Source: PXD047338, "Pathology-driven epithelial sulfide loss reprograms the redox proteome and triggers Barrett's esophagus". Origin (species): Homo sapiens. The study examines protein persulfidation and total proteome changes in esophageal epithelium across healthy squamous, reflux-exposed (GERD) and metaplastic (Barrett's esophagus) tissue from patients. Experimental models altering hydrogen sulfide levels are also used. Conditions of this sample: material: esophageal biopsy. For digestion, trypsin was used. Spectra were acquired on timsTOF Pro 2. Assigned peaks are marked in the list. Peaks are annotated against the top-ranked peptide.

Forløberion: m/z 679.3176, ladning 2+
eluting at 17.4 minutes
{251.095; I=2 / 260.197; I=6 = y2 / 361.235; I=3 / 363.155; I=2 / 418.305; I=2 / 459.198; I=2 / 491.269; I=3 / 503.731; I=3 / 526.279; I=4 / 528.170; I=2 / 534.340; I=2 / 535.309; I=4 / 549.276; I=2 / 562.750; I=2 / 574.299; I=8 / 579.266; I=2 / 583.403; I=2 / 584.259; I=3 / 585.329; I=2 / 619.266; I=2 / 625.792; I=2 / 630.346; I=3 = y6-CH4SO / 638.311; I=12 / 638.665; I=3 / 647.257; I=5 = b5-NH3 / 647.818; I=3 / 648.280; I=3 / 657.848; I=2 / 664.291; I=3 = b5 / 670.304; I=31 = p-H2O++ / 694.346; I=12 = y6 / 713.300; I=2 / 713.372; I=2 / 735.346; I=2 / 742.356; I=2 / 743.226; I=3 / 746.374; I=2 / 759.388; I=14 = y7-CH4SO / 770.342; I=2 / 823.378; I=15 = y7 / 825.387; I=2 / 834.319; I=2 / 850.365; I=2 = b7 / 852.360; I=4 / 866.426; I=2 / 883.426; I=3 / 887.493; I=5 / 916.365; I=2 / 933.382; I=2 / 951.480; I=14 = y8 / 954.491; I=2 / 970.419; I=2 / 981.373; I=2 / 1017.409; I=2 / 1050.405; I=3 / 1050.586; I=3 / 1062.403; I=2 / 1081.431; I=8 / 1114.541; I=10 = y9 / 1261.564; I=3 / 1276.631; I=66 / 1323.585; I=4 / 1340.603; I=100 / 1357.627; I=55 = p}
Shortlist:
1) QDYKEGEM[Oxidation]TLK	0.99
Modified residues: oxidation on M8
Formula: C57H92N14O22S
Calculated mass: 1356.6231 Da
Error: -1.8 ppm
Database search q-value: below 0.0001
Species: Homo sapiens
Neutral mass: 1356.621 Da
Order not fixed by the main ion series: Q1-D2, G6-E7, M8-T9, L10-K11